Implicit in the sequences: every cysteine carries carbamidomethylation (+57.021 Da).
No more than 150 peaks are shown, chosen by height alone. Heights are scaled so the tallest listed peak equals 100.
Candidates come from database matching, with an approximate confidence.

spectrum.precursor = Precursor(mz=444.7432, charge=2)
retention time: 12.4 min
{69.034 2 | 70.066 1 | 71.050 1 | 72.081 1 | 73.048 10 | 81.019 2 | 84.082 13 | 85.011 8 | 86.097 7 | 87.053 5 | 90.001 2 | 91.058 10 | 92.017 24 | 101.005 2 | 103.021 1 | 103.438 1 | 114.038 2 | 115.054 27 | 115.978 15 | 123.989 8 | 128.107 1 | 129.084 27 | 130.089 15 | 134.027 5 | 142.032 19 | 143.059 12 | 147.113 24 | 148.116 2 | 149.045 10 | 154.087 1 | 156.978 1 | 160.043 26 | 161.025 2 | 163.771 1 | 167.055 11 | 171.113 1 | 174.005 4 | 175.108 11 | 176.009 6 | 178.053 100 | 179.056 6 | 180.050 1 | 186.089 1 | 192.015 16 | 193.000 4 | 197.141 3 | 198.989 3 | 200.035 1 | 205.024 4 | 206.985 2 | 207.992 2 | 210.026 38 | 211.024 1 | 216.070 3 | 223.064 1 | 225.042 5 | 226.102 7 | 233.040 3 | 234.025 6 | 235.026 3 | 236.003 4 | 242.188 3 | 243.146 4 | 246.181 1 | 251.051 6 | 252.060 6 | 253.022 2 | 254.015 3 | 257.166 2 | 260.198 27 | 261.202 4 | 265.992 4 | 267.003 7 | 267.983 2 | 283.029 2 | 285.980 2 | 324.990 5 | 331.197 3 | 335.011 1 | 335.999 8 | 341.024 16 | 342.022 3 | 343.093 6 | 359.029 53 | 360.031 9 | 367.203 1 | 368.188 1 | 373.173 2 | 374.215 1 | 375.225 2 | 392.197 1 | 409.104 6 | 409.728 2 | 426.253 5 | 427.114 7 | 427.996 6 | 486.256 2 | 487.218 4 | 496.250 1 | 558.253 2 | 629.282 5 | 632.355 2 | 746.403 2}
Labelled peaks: y1 at 147.113 | y2 at 260.198 | y3 at 375.225 | y5 at 632.355 | y6 at 746.403 | b6 at 629.282 | y2-H2O at 242.188 | y4-H2O at 486.256 | b4-H2O at 367.203 | b4-NH3 at 368.188 | b5-H2O at 496.250 | K-NH3 immonium at 84.082 | L/I immonium at 86.097 | y1 M+1 at 148.116 | y2 M+1 at 261.202
What it could be:
1. AANKEDIK - 0.90
Elemental formula: C37H65N11O14
Monoisotopic mass: 887.4712 Da
Matched intensity: 12%
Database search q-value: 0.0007
Observed mass: 887.472 Da
Residues the ladder does not order: K4-E5

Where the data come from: The sample under study is from Streptococcus pneumoniae TIGR4. Sample conditions: strain: TIGR4; material: purified 70S ribosome; genotype: wild type; extract: in-gel trypsin digest, three gel slices. Proteins were cut into peptides with trypsin. Data acquired on Q Exactive HF.